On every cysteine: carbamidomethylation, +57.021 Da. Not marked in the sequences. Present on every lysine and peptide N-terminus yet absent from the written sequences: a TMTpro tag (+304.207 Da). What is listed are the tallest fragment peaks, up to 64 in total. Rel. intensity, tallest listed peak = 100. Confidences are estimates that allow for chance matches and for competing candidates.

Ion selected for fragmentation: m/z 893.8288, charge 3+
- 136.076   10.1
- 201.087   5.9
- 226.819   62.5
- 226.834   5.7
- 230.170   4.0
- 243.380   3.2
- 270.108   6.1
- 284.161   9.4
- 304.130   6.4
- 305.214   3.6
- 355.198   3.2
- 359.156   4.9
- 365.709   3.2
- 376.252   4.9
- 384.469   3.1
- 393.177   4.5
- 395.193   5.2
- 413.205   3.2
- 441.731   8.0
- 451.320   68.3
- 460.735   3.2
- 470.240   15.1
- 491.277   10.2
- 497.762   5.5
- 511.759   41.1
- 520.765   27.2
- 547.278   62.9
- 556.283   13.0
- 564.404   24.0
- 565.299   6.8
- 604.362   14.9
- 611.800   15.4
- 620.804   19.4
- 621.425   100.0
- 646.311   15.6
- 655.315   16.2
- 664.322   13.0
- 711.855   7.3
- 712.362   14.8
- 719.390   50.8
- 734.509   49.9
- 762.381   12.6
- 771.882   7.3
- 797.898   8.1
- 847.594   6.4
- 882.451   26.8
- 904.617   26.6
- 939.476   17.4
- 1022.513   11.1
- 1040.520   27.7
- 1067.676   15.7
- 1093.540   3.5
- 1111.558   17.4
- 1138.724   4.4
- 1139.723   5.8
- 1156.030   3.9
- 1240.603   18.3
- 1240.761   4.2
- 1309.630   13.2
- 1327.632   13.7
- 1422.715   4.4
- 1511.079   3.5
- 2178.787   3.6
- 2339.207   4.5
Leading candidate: ADIDYGTAESLTAYGIIGLK (high, 99%)
Elemental formula: C109[13C]14H197N23[15N]4O38
Theoretical neutral mass: 2678.4664 Da
Precursor mass error: -0.7 ppm
Intensity explained: 56%
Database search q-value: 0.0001
Protein match: Small ribosomal subunit protein uS3 (rpsC, Q6MJ20)
Protein positions: 180-199
Precursor neutral mass: 2678.465 Da
Stretches of unproven order: L11-T12
Fragment ions: 136.08 -> Imm-Y, 201.09 -> int(AE), 305.21 -> whole tag, 359.16 -> int(GTAE), 376.25 -> b1, 393.18 -> int(YGTA), 451.32 -> y1, 491.28 -> b2, 564.40 -> y2, 604.36 -> b3, 621.43 -> y3, 719.39 -> b4, 734.51 -> y4, 847.59 -> y5, 882.45 -> b5, 904.62 -> y6, 939.48 -> b6, 1022.51 -> b7-H2O, 1040.52 -> b7, 1067.68 -> y7, 1093.54 -> b8-H2O, 1111.56 -> b8, 1138.72 -> y8, 1139.72 -> y8+i, 1240.60 -> b9, 1309.63 -> b10-H2O, 1327.63 -> b10, 1422.72 -> b11-H2O

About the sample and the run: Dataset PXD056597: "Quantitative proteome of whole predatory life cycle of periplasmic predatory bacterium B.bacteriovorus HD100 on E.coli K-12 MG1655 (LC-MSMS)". The biological source of the sample is Bdellovibrio bacteriovorus HD100. Recorded for this sample: strain: HD100 and K-12 MG1655; material: cell pellet; genotype: wild type; medium: Ca/HEPES buffer. The proteins had been digested by trypsin. Instrument of acquisition: Orbitrap Fusion Lumos.